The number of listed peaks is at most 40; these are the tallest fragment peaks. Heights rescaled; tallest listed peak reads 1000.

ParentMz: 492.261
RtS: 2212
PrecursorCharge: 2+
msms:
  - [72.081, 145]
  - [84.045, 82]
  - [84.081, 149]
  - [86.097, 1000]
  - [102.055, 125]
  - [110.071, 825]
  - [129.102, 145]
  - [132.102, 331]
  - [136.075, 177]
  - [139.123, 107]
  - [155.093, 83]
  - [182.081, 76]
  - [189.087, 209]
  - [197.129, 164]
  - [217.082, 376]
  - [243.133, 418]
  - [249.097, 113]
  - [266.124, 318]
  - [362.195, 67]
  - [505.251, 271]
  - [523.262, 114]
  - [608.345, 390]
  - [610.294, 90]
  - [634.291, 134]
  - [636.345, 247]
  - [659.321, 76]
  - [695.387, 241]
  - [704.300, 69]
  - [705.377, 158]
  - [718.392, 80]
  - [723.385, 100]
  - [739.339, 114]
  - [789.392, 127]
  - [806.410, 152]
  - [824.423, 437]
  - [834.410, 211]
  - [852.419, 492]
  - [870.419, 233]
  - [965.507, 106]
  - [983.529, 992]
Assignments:
Imm-E-18	84.045
Imm-K-17	84.081
Imm-L/I	86.097
Imm-E	102.055
Imm-H	110.071
y_1	132.102
internal SE-28	189.087
internal SE	217.082
y_2-18	243.133
b_2-17	249.097
b_2	266.124
b_6(2+)	362.195
b_4-18	505.251
b_4	523.262
b_5	636.345
a_6	695.387
y_6	718.392
b_6	723.385
a_7	824.423
b_7-18	834.410
b_7	852.419
Peptide: HQKEISEL 95%
Molecular formula: C42H70N12O15
Calculated monoisotopic mass: 982.5084 Da
Share of listed intensity explained: 64%
Bond coverage: 5 of 7
Neutral mass: 982.507 Da

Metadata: The sample material stems from Homo sapiens. The sample: extract: MHC class I immunoprecipitated peptides. No protease was added before measurement. The instrument was orbitrap.